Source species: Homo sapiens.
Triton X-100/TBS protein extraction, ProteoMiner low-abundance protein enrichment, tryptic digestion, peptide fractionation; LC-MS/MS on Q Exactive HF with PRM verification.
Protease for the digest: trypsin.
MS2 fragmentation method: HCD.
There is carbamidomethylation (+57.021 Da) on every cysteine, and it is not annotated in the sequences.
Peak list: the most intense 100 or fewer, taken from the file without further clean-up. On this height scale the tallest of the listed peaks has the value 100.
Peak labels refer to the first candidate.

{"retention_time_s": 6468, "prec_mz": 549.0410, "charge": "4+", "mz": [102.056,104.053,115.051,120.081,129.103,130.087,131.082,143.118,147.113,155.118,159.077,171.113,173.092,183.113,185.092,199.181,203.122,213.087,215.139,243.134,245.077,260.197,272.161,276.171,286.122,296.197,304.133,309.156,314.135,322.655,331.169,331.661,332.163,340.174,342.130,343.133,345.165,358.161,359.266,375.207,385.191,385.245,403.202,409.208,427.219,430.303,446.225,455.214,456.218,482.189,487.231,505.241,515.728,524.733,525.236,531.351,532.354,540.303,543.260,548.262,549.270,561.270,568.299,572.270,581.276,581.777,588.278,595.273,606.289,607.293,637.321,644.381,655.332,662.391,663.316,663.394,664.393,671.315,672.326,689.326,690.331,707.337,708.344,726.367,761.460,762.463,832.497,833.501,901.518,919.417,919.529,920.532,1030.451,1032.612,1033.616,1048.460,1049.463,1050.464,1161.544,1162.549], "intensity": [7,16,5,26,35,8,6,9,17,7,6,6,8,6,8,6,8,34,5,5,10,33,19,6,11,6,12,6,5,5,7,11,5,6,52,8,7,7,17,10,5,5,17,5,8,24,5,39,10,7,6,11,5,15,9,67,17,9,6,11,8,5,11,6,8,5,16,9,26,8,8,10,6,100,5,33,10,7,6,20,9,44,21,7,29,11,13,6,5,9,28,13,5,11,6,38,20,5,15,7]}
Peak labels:
* 102.056 = E immonium
* 104.053 = M immonium
* 115.051 = b_2
* 120.081 = F immonium
* 129.103 = y_1-H2O
* 130.087 = y_1-NH3
* 131.082 = internal-SA-CO
* 143.118 = internal-AV-CO
* 147.113 = y_1
* 159.077 = internal-SA
* 171.113 = internal-AV
* 173.092 = internal-TA
* 185.092 = internal-PD-CO
* 213.087 = internal-PD
* 215.139 = internal-EL-CO
* 243.134 = internal-EL
* 245.077 = internal-DE
* 260.197 = y_2
* 272.161 = internal-LSA
* 276.171 = internal-FK
* 286.122 = internal-MTA-H2O
* 304.133 = internal-MTA
* 314.135 = internal-TPD
* 332.163 = internal-VMT
* 342.130 = internal-PDE
* 343.133 = internal-PDE isotope
* 345.165 = b_7-H2O++
* 358.161 = internal-DEL
* 359.266 = y_3
* 385.245 = internal-LLSA
* 403.202 = internal-AVMT
* 430.303 = y_4
* 446.225 = internal-KDTT
* 455.214 = internal-PDEL
* 456.218 = internal-PDEL isotope
* 487.231 = b_5-H2O
* 505.241 = b_5
* 515.728 = b_10-H2O++
* 524.733 = b_10++
* 525.236 = b_10++ isotope
* 531.351 = y_5
* 532.354 = y_5 isotope
* 568.299 = internal-PDELL
* 572.270 = b_11-H2O++
* 581.276 = b_11++
* 581.777 = b_11++ isotope
* 588.278 = b_6-H2O
* 606.289 = b_6
* 607.293 = b_6 isotope
* 644.381 = y_6-H2O
* 655.332 = internal-PDELLS
* 662.391 = y_6
* 663.394 = y_6 isotope
* 664.393 = y_6 2nd isotope
* 689.326 = b_7-H2O
* 690.331 = b_7-H2O isotope
* 707.337 = b_7
* 708.344 = b_7 isotope
* 761.460 = y_7
* 762.463 = y_7 isotope
* 832.497 = y_8
* 833.501 = y_8 isotope
* 901.518 = y_9-H2O
* 919.417 = b_9
* 919.529 = y_9
* 920.532 = y_9 isotope
* 1030.451 = b_10-H2O
* 1032.612 = y_10
* 1033.616 = y_10 isotope
* 1048.460 = b_10
* 1049.463 = b_10 isotope
* 1050.464 = b_10 2nd isotope
* 1161.544 = b_11
* 1162.549 = b_11 isotope
Top candidate: GGFKDTTPDELLSAVMTAVLK [99%]
Modified residues: none | Chemical formula: C97H161N23O32S | Precursor error: -2.3 ppm | Matched intensity: 86% | Taxon: Homo sapiens | Neutral mass: 2192.135 Da | Order taken from the database: F3-D5, P8-D9